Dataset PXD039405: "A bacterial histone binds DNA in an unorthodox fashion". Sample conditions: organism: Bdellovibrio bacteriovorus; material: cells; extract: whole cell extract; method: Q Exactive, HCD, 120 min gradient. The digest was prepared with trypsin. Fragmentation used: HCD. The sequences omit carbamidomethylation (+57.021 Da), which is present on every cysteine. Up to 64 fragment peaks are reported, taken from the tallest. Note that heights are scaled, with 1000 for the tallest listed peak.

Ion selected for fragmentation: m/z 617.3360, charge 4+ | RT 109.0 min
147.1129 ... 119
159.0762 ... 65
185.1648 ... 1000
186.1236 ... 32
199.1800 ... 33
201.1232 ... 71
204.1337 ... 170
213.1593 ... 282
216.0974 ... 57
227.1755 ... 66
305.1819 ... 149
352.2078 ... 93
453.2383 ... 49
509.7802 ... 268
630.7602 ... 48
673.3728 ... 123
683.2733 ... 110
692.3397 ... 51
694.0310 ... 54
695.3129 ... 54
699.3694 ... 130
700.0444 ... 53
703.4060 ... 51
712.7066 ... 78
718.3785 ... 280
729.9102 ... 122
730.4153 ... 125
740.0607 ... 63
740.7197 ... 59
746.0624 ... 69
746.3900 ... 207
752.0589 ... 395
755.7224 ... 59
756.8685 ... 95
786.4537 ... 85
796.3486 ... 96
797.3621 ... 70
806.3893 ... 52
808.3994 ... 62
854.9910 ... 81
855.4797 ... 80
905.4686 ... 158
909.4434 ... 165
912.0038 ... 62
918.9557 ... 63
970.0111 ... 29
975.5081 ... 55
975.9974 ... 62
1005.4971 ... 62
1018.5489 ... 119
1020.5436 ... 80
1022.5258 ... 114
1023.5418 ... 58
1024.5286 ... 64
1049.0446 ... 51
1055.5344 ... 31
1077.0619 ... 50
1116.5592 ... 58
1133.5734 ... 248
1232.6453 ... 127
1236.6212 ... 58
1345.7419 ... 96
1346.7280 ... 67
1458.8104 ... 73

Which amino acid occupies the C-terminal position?
Lysine, i.e. K.

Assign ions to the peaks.
185.16 is a_2; 752.06 is y_21(3+); 213.16 is b_2; 718.38 is y_20(3+); 509.78 is y_9(2+); 1133.57 is y_10; 204.13 is y_2; 905.47 is y_8; 305.18 is y_3; 699.37 is y_19(3+); 1232.65 is y_11; 730.42 is y_13(2+)+i; 673.37 is y_12(2+); 729.91 is y_13(2+); 147.11 is y_1; 1018.55 is y_9; 1345.74 is y_12; 352.21 is y_6(2+); 786.45 is y_14(2+); 1458.81 is y_13; 201.12 is y_4-17(2+); 227.18 is int. LI; 159.08 is int. TG; 912.00 is y_16(2+); 1116.56 is y_10-17; 216.10 is int. TGG; 703.41 is y_6; 1077.06 is y_20(2+); 453.24 is y_8(2+); 199.18 is int. LI-28; 186.12 is y_2-18

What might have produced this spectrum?
LVTGGTDNHLILVDLSDREITGK
Confidence: near certain, 99%

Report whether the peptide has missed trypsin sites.
Number missed: 1, directly after R18.

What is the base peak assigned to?
m/z 185.1648 = a_2; the first 2 residues (LV), charge 1+, minus CO.

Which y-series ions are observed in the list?
y1, y2, y3, y6, y8, y9, y10, y11, y12, y13, y14, y16, y19, y20 and y21.

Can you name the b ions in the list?
b2.